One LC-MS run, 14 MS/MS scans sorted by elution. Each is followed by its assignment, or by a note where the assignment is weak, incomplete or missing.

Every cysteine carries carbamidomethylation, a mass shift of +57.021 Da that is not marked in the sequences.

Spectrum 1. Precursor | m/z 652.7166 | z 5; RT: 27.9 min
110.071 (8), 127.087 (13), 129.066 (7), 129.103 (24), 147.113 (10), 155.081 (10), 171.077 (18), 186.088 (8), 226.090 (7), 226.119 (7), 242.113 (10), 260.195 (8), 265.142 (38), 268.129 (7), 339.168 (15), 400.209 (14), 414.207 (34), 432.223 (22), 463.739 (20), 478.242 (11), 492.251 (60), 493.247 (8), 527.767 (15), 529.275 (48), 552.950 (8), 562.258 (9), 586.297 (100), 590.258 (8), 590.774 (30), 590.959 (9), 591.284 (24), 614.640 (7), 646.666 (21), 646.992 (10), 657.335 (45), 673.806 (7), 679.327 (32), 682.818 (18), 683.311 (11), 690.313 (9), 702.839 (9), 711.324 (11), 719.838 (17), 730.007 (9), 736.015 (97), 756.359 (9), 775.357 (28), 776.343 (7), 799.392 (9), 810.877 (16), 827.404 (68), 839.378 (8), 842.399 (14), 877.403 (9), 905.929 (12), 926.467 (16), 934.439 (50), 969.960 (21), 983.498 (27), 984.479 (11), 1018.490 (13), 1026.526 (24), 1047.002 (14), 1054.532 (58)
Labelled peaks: 432.223 y4; 529.275 y5; 265.142 y5^2; 657.335 y7; 905.929 y20^2; 934.439 y21^2; 969.960 y22^2; 1018.490 y23^2; 679.327 y23^3; 1047.002 y24^2; 736.015 y25^3; 586.297 b6; 756.359 b8; 827.404 b9; 414.207 b9^2; 926.467 b10; 463.739 b10^2; 983.498 b11; 492.251 b11^2; 1054.532 b12; 527.767 b12^2; 127.087 int. GP-CO; 129.066 int. GA; 155.081 int. GP; 171.077 int. P(ox)G; 186.088 int. GQ; 226.119 int. GPA; 242.113 int. P(ox)GA; 268.129 int. P(ox)GP; 339.168 int. AP(ox)GP
Peptide matches:
  DGSRGIP(ox)GAVGAP(ox)GPAGGAGERGEAGP(ox)AGQAGPP(ox)GSR [very low, 35%]
  something else [moderate, 65%]

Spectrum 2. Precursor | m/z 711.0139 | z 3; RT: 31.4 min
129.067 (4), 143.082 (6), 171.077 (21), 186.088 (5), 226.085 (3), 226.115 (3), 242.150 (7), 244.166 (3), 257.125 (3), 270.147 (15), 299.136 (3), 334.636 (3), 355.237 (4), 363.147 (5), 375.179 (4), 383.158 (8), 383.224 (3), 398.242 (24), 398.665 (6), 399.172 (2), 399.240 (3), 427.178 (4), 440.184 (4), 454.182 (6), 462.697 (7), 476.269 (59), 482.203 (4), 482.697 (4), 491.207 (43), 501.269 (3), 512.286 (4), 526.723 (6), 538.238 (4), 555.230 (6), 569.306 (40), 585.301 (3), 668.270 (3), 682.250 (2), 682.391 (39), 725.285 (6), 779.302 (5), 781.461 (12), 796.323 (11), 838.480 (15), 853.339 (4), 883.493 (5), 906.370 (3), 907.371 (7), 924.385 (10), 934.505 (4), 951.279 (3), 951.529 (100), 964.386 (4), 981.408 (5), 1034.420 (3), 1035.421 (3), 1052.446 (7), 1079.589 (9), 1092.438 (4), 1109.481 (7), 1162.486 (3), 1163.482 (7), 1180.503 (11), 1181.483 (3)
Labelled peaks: 244.166 y2; 398.242 y4; 512.286 y5; 569.306 y6; 682.391 y7; 781.461 y8; 838.480 y9; 951.529 y10; 476.269 y10^2; 1079.589 y12; 129.067 b2; 299.136 b4; 796.323 b9; 853.339 b10; 924.385 b11; 1052.446 b12; 1180.503 b14; 934.505 y10-NH3; 779.302 b9-NH3; 906.370 b11-H2O; 1035.421 b12-NH3; 1092.438 b13-NH3; 1162.486 b14-H2O; 1163.482 b14-NH3; 143.082 int. P(ox)G-CO; 171.077 int. P(ox)G; 186.088 int. QG; 257.125 int. GAQ; 270.147 int. P(ox)GV; 383.158 int. P(ox)GPD
Peptide matches:
  GAP(ox)GPDGNNGAQGAP(ox)GVIGNPGPK [moderate, 75%]
  something else [very low, 25%]

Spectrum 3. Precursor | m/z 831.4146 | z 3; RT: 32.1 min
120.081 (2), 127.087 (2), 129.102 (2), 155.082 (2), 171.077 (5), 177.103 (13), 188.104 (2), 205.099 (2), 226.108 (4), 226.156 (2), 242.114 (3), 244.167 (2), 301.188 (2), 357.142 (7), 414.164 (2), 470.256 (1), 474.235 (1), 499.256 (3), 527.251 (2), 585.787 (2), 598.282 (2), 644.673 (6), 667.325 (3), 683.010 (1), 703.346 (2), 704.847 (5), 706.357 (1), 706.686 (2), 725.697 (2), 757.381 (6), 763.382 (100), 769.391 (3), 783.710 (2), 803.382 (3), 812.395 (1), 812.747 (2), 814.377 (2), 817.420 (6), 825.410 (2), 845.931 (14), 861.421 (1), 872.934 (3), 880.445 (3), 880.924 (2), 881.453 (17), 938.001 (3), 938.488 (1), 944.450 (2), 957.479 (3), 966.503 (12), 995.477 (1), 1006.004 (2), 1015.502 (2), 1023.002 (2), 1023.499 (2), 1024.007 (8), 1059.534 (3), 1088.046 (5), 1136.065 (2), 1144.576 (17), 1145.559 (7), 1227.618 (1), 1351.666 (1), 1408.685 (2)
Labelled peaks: 244.167 y2; 301.188 y3; 470.256 y10^2; 1351.666 y14; 1408.685 y15; 704.847 y15^2; 817.420 y17^2; 845.931 y18^2; 881.453 y19^2; 938.001 y20^2; 966.503 y21^2; 1059.534 y23^2; 1088.046 y24^2; 725.697 y24^3; 1144.576 y25^2; 763.382 y25^3; 205.099 b2; 129.102 y1-H2O; 226.156 y2-H2O; 667.325 y14-H2O^2; 872.934 y19-NH3^2; 1015.502 y22-NH3^2; 1136.065 y25-NH3^2; 177.103 a2; 825.410 precursor-H2O^3; 242.114 int. P(ox)GA; 357.142 int. P(ox)GAD; 414.164 int. P(ox)GADG; 527.251 int. P(ox)GADGI; 120.081 imm F
Peptide matches:
  GFP(ox)GADGIAGPKGP(ox)P(ox)GERGSP(ox)GPAGPK [low, 55%]
  GFP(ox)GADGIAGPKGPP(ox)GERGSP(ox)GP(ox)AGPK [very low, 15%]
  something else [very low, 30%]

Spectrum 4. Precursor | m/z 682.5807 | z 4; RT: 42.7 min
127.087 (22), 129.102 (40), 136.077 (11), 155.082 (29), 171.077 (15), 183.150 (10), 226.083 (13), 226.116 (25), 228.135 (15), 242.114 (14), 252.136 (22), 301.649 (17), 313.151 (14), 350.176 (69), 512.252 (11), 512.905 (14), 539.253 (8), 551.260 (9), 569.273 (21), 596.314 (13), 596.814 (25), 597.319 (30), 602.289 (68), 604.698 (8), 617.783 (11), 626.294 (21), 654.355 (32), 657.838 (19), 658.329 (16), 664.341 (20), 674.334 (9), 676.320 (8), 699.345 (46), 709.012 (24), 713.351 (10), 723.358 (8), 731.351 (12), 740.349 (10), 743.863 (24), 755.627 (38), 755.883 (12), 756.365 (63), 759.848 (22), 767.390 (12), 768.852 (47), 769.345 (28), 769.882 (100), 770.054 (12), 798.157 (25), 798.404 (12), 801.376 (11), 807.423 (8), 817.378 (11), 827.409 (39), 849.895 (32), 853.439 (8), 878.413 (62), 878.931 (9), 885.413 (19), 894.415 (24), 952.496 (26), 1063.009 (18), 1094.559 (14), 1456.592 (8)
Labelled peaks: 602.289 y6; 301.649 y6^2; 699.345 y7; 350.176 y7^2; 756.365 y8; 827.409 y9; 1094.559 y12; 596.314 y13^2; 767.390 y17^2; 626.294 b14^2; 740.349 b16^2; 768.852 b17^2; 817.378 b18^2; 894.415 b20^2; 1063.009 y23-H2O^2; 617.783 b14-NH3^2; 759.848 b17-H2O^2; 885.413 b20-H2O^2; 242.114 int. GPS; 252.136 int. GPP; 313.151 int. PSGA
Peptide matches:
  QGPSGASGERGPP(ox)GPMGPPGLAGPP(ox)GEAGR [very low, 35%]
  something else [moderate, 65%]

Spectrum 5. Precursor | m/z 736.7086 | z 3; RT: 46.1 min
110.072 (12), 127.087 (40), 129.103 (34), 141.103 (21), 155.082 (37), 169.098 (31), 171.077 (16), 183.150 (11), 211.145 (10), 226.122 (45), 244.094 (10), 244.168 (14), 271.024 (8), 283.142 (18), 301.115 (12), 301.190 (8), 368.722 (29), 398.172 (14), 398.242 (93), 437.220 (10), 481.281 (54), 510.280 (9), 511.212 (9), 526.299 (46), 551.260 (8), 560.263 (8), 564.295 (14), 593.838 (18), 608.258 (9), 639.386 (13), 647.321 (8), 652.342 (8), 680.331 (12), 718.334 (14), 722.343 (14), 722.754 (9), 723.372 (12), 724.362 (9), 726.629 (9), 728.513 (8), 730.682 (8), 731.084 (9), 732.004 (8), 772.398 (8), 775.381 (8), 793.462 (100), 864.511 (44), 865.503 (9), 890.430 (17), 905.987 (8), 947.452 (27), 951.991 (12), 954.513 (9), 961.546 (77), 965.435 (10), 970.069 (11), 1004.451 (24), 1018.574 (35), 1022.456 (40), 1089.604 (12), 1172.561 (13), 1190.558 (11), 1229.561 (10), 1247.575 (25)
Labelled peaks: 244.168 y2; 301.190 y3; 398.242 y4; 526.299 y6; 639.386 y7; 368.722 y8^2; 793.462 y9; 864.511 y10; 961.546 y11; 481.281 y11^2; 1018.574 y12; 1089.604 y13; 593.838 y14^2; 905.987 y22^2; 954.513 y23^2; 244.094 b3; 301.115 b4; 398.172 b5; 511.212 b6; 965.435 b12; 1022.456 b13; 1190.558 b15; 1247.575 b16; 129.103 y1-H2O; 1004.451 b13-H2O; 1229.561 b16-H2O; 127.087 int. GP-CO; 141.103 int. PA-CO; 155.082 int. GP; 169.098 int. PA; 171.077 int. P(ox)G; 183.150 int. PI-CO; 211.145 int. PI; 226.122 int. AGP; 283.142 int. GPAG
Peptide matches:
  GDAGPP(ox)GPAGATGPAGPAGPIGAPGPK [moderate, 65%]
  something else [very low, 35%]

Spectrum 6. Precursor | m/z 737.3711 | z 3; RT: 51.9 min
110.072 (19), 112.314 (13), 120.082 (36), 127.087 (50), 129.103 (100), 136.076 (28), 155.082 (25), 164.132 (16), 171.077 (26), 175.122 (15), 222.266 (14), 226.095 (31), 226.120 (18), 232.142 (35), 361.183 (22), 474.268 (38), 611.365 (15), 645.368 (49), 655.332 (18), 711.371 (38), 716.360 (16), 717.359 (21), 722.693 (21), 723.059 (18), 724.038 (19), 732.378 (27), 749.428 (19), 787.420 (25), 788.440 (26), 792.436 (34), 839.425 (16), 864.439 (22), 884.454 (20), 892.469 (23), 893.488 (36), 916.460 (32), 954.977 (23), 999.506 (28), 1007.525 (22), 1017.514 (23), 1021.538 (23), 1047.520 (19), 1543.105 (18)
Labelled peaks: 175.122 y1; 232.142 y2; 361.183 y3; 474.268 y4; 645.368 y5; 792.436 y6; 893.488 y7; 1007.525 y8; 787.420 b7; 916.460 b8; 1017.514 b9; 1047.520 y9-NH3; 999.506 b9-H2O; 120.082 imm F
Peptide matches:
  KLSETVEETEGNTFK(carb)LEGR [high, 90%]
Calculated monoisotopic mass: 2209.0863 Da | Source protein: Titin (TTN, A0ABM5EUM0) | Residues: 9447-9465 | Residues the ladder does not order: K1-E7, E10-G11

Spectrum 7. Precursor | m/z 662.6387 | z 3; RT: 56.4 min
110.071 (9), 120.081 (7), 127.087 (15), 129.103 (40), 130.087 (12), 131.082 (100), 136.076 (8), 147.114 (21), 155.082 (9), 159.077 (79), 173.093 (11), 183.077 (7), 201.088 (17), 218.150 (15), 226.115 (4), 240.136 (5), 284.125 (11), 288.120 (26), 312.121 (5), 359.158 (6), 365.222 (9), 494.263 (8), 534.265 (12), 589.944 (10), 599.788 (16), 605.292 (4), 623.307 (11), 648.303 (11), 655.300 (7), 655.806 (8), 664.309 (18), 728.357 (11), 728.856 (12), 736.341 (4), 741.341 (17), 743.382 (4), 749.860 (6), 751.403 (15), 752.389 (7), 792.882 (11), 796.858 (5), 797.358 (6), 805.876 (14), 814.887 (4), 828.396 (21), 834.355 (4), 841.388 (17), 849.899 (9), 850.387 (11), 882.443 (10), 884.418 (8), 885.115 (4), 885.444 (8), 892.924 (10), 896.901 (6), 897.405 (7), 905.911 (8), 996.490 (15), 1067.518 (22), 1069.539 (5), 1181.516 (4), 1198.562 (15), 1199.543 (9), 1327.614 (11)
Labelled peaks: 147.114 y1; 218.150 y2; 365.222 y3; 494.263 y4; 623.307 y5; 751.403 y6; 882.443 y7; 996.490 y8; 1067.518 y9; 534.265 y9^2; 1198.562 y10; 599.788 y10^2; 1327.614 y11; 664.309 y11^2; 749.860 y12^2; 849.899 y14^2; 159.077 b2; 288.120 b3; 359.158 b4; 129.103 y1-H2O; 130.087 y1-NH3; 605.292 y5-H2O; 655.300 y11-H2O^2; 741.341 y12-NH3^2; 841.388 y14-NH3^2; 905.911 y15-NH3^2; 131.082 a2; 173.093 int. AE-CO; 183.077 int. AE-H2O; 201.088 int. AE; 120.081 imm F; 655.806 y11-H2O^2 13C
Peptide matches:
  SAEAEK(carb)EMANMKEEFAK [high, 90%]
Calculated monoisotopic mass: 1984.8870 Da | Source protein: Myosin-4-like (LOC110075078, A0A6J0SZ37) | Residues: 845-861 | Residues the ladder does not order: S1-A2

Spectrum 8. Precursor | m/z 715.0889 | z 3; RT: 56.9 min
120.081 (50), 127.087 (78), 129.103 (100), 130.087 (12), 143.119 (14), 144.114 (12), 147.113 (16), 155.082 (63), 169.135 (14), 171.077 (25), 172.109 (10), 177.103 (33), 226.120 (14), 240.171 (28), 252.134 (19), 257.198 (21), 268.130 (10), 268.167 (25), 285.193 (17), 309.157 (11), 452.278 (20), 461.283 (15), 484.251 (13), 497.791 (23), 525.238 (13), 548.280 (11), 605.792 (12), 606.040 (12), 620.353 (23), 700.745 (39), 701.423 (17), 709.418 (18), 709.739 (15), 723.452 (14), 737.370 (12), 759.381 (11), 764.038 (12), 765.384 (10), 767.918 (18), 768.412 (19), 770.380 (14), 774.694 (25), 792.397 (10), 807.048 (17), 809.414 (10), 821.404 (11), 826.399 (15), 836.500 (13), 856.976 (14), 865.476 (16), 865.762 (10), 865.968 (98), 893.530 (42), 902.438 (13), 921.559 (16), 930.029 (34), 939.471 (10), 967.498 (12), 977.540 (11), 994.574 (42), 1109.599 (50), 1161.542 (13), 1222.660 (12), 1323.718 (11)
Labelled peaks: 147.113 y1; 836.500 y7; 893.530 y8; 994.574 y9; 497.791 y9^2; 1109.599 y10; 1323.718 y12; 767.918 y15^2; 865.968 y17^2; 930.029 y18^2; 620.353 y18^3; 285.193 b2; 723.452 b7; 921.559 b9; 461.283 b9^2; 129.103 y1-H2O; 130.087 y1-NH3; 977.540 y9-NH3; 856.976 y17-H2O^2; 268.167 b2-NH3; 452.278 b9-H2O^2; 144.114 a1; 257.198 a2
Peptide matches:
  K(carb)IKPVGGPTLDTGSALRYVK [high, 85%]
  (carb)-KIKPVGGPTLDTGSALRYVK [very low, 5%]
Calculated monoisotopic mass: 2142.2161 Da | Source protein: Collagen alpha-3(VI) chain isoform X2 (COL6A3, A0A6J0UD58) | Residues: 513-532 | Residues the ladder does not order: K1-I2, P4-V5, S14-V19

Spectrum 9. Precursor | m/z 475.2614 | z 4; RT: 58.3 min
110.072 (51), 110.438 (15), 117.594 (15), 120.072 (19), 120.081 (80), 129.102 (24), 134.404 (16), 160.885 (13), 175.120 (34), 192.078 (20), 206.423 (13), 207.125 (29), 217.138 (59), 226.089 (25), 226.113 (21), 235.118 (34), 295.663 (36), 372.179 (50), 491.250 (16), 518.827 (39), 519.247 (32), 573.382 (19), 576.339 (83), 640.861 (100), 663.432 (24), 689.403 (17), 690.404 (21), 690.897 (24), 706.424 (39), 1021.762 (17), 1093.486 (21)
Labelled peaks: 175.120 y1; 573.382 y5; 518.827 y9^2; 576.339 y10^2; 640.861 y11^2; 690.404 y12^2; 235.118 b2; 372.179 b3; 519.247 b4; 207.125 a2; 491.250 a4; 110.072 imm H; 120.081 imm F
Peptide matches:
  (+26)-AHHFVEDVARHLTLAR [high, 85%]
  something else [very low, 15%]
Calculated monoisotopic mass: 1897.0071 Da | Residues the ladder does not order: A1-H2, V8-H11, L12-A15

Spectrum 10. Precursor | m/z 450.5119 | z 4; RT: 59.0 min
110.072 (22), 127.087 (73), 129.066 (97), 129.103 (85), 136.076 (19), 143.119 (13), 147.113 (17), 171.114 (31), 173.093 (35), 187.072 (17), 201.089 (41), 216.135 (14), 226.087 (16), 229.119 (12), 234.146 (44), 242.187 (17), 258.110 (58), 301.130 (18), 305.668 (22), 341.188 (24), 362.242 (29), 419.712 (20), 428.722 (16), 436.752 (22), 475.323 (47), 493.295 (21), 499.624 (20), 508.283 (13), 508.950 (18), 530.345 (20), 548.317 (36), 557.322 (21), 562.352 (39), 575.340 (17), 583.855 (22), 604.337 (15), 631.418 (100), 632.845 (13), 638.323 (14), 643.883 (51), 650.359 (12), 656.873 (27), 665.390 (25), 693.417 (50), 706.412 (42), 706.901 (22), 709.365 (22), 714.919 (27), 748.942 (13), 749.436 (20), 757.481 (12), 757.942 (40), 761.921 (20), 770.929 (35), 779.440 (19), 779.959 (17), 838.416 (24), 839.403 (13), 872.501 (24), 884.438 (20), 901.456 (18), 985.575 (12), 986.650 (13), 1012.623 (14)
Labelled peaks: 147.113 y1; 234.146 y2; 362.242 y3; 475.323 y4; 631.418 y6; 583.855 y10^2; 665.390 y11^2; 714.919 y12^2; 779.440 y13^2; 171.114 b2; 884.438 b8; 129.103 y1-H2O; 216.135 y2-H2O; 1012.623 y9-NH3; 575.340 y10-NH3^2; 656.873 y11-NH3^2; 706.412 y12-NH3^2; 770.929 y13-NH3^2; 143.119 a2; 258.110 int. GAE; 110.072 imm H; 136.076 imm Y
Peptide matches:
  IGAEVYHNLK(carb)GVIKSK [low, 60%]
  (carb)-IGAEVYHNLKGVIKSK [very low, 5%]
  something else [very low, 35%]

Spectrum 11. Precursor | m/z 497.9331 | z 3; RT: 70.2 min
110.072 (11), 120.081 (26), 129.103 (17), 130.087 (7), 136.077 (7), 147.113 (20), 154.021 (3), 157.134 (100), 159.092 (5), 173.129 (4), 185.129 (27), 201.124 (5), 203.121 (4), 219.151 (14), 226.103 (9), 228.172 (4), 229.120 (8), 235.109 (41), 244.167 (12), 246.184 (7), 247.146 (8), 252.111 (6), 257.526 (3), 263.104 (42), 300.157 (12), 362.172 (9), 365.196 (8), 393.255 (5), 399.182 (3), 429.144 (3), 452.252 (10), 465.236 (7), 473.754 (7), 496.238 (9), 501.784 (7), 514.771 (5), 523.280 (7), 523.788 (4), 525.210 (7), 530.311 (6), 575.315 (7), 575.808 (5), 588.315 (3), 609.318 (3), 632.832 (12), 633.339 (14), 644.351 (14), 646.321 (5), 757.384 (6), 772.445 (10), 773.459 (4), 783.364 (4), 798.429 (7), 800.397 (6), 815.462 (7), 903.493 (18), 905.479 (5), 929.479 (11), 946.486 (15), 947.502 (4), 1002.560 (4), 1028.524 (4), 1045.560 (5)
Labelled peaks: 147.113 y1; 246.184 y2; 393.255 y3; 530.311 y4; 644.351 y5; 815.462 y6; 946.486 y7; 473.754 y7^2; 1045.560 y8; 523.280 y8^2; 185.129 b2; 300.157 b3; 129.103 y1-H2O; 130.087 y1-NH3; 228.172 y2-H2O; 798.429 y6-NH3; 929.479 y7-NH3; 465.236 y7-NH3^2; 1028.524 y8-NH3; 514.771 y8-NH3^2; 588.315 y9-NH3^2; 157.134 a2; 201.124 int. LD-CO; 219.151 int. FV-CO; 229.120 int. LD; 235.109 int. DF-CO; 247.146 int. FV; 252.111 int. NH; 263.104 int. DF; 362.172 int. DFV; 399.182 int. NHF; 110.072 imm H; 120.081 imm F
Peptide matches:
  ALDFVMK(carb)NHFVK [moderate, 80%]
  (carb)-ALDFVMKNHFVK [very low, 5%]
  something else [very low, 15%]
Source protein: Collagen alpha-3(VI) chain isoform X2 (COL6A3, A0A6J0UD58) | Residues: 1523-1534

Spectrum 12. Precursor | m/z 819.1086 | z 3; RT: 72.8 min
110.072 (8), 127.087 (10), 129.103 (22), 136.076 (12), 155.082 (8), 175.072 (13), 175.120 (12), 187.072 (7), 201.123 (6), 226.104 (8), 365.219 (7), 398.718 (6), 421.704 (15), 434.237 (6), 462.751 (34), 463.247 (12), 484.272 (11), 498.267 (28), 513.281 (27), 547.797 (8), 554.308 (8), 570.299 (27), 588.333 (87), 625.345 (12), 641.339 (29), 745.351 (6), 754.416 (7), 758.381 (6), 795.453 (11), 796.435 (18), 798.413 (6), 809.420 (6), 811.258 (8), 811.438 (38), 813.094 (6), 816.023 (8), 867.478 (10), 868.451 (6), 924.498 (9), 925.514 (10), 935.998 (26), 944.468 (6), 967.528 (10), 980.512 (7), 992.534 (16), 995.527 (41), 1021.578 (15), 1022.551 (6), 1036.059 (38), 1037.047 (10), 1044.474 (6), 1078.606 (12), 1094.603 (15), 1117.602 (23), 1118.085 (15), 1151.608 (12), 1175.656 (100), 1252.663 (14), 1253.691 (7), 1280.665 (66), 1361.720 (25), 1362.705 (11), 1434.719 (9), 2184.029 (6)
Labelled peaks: 175.120 y1; 570.299 y6; 641.339 y7; 754.416 y8; 811.438 y9; 1021.578 y11; 1078.606 y12; 1175.656 y13; 588.333 y13^2; 1361.720 y15; 187.072 b2; 513.281 b5; 796.435 b8; 398.718 b8^2; 867.478 b9; 434.237 b9^2; 924.498 b10; 462.751 b10^2; 995.527 b11; 498.267 b11^2; 1094.603 b12; 547.797 b12^2; 1151.608 b13; 1280.665 b14; 1434.719 b16; 967.528 a11; 1252.663 a14; 813.094 precursor-H2O^3; 127.087 int. PG-CO; 155.082 int. PG; 365.219 int. PGPL
Peptide matches:
  GERGLP(ox)GIAGAVGEPGPLGIAGPP(ox)GAR [moderate, 70%]
  something else [very low, 30%]

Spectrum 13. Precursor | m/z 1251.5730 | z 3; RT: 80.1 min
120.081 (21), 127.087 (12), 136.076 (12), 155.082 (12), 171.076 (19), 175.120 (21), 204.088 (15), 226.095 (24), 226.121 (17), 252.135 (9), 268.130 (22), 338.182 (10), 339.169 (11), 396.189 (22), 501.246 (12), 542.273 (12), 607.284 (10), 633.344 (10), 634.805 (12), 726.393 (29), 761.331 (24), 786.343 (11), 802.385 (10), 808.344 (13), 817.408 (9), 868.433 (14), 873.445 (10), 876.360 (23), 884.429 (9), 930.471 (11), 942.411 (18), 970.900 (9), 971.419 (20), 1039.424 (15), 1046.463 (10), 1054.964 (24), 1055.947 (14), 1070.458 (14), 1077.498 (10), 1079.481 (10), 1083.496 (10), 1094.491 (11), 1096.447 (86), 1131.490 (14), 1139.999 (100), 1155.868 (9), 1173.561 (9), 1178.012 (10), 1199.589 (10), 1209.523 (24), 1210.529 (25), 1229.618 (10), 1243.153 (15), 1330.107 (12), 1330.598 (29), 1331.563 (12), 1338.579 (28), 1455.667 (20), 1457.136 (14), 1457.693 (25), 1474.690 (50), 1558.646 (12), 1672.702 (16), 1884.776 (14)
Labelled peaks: 175.120 y1; 338.182 y2; 501.246 y3; 761.331 y5; 876.360 y6; 1039.424 y7; 1096.447 y8; 1209.523 y9; 1338.579 y10; 1558.646 y12; 808.344 y13^2; 1672.702 y14; 942.411 y16^2; 970.900 y17^2; 1054.964 y19^2; 1139.999 y21^2; 1330.107 y25^2; 1455.667 y28^2; 786.343 b9; 1094.491 b13; 1474.690 b17; 1131.490 y21-NH3^2; 1457.693 b17-NH3; 127.087 int. GP-CO; 155.082 int. GP; 171.076 int. P(ox)G; 226.121 int. GPA; 252.135 int. GPP; 268.130 int. GPP(ox); 339.169 int. PSGP; 396.189 int. P(ox)GPAG; 136.076 imm Y; 1210.529 y9 13C; 1330.598 y25^2 13C
Peptide matches:
  GSQGSQGPSGPPGPP(ox)GLP(ox)GPAGPNGGGYEIGYDMEYYR [very low, 35%]
  something else [moderate, 65%]

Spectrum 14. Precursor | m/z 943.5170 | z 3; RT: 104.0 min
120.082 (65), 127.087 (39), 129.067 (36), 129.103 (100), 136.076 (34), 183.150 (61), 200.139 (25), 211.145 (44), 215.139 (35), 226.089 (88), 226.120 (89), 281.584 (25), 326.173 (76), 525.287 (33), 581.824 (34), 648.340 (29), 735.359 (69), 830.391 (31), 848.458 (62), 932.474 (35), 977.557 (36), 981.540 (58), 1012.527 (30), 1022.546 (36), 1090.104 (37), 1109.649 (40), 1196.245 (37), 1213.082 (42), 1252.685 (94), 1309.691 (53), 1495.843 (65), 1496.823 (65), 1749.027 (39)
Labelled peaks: 648.340 y6; 735.359 y7; 848.458 y8; 1309.691 y23^2; 211.145 b2; 326.173 b3; 525.287 b9^2; 581.824 b10^2; 1495.843 b13; 183.150 a2; 120.082 imm F; 136.076 imm Y
Peptide matches:
  (+26)-IADPVELERIVYAPQFILSADSLSR [very low, 35%]
  something else [moderate, 65%]

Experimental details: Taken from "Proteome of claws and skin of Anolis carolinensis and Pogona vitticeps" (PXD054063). Species in the dataset: Anolis carolinensis and Pogona vitticeps. The digestion used trypsin. Run on Orbitrap Exploris 480, fragmented with HCD.